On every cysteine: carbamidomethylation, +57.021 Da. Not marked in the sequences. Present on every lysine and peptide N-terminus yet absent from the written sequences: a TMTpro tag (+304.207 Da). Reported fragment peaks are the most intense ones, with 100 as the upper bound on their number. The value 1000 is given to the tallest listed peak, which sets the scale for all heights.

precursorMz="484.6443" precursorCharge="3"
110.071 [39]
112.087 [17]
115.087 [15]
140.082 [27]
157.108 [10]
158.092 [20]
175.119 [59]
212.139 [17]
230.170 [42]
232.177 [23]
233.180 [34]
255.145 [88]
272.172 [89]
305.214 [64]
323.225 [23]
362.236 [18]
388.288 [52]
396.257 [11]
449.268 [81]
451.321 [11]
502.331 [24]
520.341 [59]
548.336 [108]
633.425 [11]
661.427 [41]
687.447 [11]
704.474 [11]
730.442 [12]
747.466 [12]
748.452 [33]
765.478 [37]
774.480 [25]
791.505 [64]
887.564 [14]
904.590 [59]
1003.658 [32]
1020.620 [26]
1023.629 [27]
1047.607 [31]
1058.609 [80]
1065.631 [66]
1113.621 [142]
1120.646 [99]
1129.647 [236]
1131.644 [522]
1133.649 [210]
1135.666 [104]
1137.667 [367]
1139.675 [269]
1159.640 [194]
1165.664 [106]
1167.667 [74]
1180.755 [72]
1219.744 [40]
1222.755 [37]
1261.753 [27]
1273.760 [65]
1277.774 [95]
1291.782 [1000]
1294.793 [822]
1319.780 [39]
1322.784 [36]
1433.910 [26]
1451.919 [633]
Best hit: GSVLSKPR - good
PTMs: only the fixed ones
Monoisotopic mass: 1450.9117 Da
Error: -0.4 ppm
Matched intensity: 25%
Bond coverage: 7 of 7
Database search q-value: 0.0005
Order not fixed by the main ion series: none
Ion assignments:
112.09,imm. R-NH3
157.11,y1-H2O
158.09,y1-NH3
175.12,y1
255.15,y2-NH3
272.17,y2
305.21,intact tag
362.24,b1
396.26,y4^2
449.27,b2
502.33,y6^2
520.34,a3
548.34,b3
633.43,a4
661.43,b4
687.45,y3-NH3
704.47,y3
730.44,b5-H2O
748.45,b5
774.48,y4-NH3
791.51,y4
887.56,y5-NH3
904.59,y5
1003.66,y6
1180.76,b6
1451.92,prec

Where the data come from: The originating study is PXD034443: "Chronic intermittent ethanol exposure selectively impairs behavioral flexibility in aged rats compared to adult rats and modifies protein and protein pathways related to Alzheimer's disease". Organism: Rattus norvegicus. Sample conditions: material: hippocampus; time: aged (70 weeks old at start); tmt mix: ethanol gavage and water gavage rats; fraction: 5. Peptides were generated by digestion with trypsin. The experiment used Q Exactive HF as its mass spectrometer.